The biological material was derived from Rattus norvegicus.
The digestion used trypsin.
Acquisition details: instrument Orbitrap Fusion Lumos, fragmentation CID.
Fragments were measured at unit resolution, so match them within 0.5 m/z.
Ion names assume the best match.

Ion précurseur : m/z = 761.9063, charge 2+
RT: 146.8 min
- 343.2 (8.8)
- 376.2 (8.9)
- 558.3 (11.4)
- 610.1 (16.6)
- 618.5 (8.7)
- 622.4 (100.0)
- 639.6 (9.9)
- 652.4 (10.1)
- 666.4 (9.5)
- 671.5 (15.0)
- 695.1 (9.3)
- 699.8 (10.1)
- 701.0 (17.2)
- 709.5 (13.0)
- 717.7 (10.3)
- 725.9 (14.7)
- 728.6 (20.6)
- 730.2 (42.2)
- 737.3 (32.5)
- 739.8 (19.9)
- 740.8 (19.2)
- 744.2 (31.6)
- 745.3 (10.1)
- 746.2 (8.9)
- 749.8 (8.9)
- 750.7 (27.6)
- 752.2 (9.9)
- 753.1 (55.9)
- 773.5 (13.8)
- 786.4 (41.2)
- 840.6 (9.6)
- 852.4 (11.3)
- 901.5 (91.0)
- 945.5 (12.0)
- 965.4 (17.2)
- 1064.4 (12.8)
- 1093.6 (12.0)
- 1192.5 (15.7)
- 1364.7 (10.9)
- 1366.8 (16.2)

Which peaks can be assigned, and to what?
622.4 -> y5; 737.3 -> y6; 852.4 -> y7; 965.4 -> y8; 1093.6 -> y9; 1192.5 -> y10; 558.3 -> b3; 671.5 -> b4; 786.4 -> b5; 901.5 -> b6; 1064.4 -> b7; 753.1 -> prec-18^2

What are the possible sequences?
{"[+229.1629]-TVQLDDYLNGR": "99%"}